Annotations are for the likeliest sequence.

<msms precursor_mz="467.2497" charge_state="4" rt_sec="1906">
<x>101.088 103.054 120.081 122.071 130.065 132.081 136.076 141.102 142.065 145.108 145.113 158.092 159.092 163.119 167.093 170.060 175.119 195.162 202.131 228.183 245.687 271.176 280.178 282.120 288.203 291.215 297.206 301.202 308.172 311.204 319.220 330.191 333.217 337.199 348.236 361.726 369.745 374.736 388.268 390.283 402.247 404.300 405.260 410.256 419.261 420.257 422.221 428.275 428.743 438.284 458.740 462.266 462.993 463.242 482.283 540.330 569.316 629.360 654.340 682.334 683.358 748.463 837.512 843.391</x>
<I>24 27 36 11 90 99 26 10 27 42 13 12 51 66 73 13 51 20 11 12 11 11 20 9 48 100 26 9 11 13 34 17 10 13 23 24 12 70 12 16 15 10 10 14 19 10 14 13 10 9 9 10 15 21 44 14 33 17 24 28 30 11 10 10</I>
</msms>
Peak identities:
y1 +R	175.119
y2 +L	288.203
y3 +H(cam)	482.283
y4 +S	569.316
y5 +N	683.358
y6 +C(cam)	843.391
b3(2+) +(itraq4)-K(itraq4)TF	333.217
b5 +TA	837.512
b5(2+)	419.261
y1-NH3	158.092
y2-NH3	271.176
b4-H2O	748.463
b4-H2O(2+)	374.736
b5-H2O(2+)	410.256
precursor-NH3(4+)	462.993
F immonium	120.081
W immonium	159.092
whole tag	145.108
precursor-NH3(4+) iso1	463.242
Sequences that fit:
1. (itraq4)-K(itraq4)TFTAWC(cam)NSH(cam)LR (good, 90%)
Monoisotopic mass: 1864.9610 Da | Matched intensity: 34% | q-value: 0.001 | Precursor neutral mass: 1864.970 Da | Order taken from the database: K1-F3, T4-A5

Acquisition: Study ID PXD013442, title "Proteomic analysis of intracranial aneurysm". Sample: Homo sapiens. Recorded for this sample: material: brain vessel tissue; groups in itraq mix: control and three intracranial aneurysm subgroups (pooled). Protein cleavage by trypsin. Mass spectrometer: LTQ Orbitrap. Fragmentation method: HCD.